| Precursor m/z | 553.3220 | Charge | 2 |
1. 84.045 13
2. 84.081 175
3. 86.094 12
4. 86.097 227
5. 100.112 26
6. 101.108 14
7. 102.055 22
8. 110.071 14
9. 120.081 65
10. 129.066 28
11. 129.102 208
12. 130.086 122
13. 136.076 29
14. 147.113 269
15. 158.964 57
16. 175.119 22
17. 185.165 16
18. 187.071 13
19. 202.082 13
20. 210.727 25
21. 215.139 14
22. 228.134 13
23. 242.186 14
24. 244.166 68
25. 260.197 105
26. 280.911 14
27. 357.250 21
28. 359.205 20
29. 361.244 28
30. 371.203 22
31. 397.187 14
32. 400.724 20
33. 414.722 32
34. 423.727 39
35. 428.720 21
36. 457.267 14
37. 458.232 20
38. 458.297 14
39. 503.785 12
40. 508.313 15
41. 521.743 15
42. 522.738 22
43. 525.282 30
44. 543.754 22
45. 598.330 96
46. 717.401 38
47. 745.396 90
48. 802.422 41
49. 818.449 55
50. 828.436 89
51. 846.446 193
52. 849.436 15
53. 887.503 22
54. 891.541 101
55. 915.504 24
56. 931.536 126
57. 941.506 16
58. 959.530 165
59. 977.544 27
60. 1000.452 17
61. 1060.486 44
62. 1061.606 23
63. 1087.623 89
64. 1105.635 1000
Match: VDRVQFTLK (0.99)
PTMs: none; Mass error: +0.3 ppm; Explained intensity: 78%; Organism: Nitrososphaera viennensis; Neutral mass: 1104.629 Da
What each peak is: y1 147.113 | y2 260.197 | y3 361.244 | y4 508.313 | y7 891.541 | y8²⁺ 503.785 | b3 371.203 | b5 598.330 | b6 745.396 | b7 846.446 | b7²⁺ 423.727 | b8 959.530 | y1-H2O 129.102 | y1-NH3 130.086 | y2-H2O 242.186 | b7-H2O 828.436 | b7-H2O²⁺ 414.722 | a6 717.401 | a7 818.449 | a8 931.536 | precursor 1105.635 | imm. Q-NH3 84.045 | imm. K-NH3 84.081 | imm. L/I 86.097 | imm. K 101.108 | imm. F 120.081

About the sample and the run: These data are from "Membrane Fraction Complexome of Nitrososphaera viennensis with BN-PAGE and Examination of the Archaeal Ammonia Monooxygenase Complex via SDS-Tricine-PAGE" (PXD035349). The sample derives from Nitrososphaera viennensis EN76. Sample details: strain: EN76; material: membrane fraction; medium: freshwater medium with ammonium chloride and pyruvate; setting: continuous bioreactor culture; extract: n-dodecyl-beta-D-maltoside solubilised membrane proteins, gel bands. The enzyme used for digestion was trypsin. Tandem mass spectra were obtained on Q Exactive HF. Fragments with a clear isotope pattern were recalculated as singly charged ions.